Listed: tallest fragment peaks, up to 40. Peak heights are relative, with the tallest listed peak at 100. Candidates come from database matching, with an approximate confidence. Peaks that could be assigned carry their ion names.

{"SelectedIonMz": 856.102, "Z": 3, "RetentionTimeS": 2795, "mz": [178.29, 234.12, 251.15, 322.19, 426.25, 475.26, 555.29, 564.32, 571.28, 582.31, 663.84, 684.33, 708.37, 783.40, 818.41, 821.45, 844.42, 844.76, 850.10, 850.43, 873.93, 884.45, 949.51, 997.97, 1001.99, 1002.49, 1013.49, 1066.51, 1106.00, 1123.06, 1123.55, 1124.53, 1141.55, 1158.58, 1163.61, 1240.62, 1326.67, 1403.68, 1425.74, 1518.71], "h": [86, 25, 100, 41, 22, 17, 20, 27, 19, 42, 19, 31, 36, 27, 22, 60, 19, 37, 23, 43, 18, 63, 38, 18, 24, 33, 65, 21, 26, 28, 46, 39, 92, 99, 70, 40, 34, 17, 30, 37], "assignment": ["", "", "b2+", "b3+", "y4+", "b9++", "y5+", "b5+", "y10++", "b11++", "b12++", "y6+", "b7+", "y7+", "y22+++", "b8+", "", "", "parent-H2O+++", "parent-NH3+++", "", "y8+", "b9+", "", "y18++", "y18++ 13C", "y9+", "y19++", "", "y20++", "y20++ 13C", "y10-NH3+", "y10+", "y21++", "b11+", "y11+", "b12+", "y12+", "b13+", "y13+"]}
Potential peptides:
1) LHALESGIQVDYVQETVEEHAAK, almost certain, 99%
Measured neutral mass: 2565.284 Da

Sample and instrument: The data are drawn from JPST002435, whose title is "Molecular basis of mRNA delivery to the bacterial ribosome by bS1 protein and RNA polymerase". The origin of the sample is Escherichia coli. Sample conditions: fraction: peptide SEC fraction 7. Protease used: trypsin. Fragmentation: HCD; instrument: Orbitrap Fusion Lumos.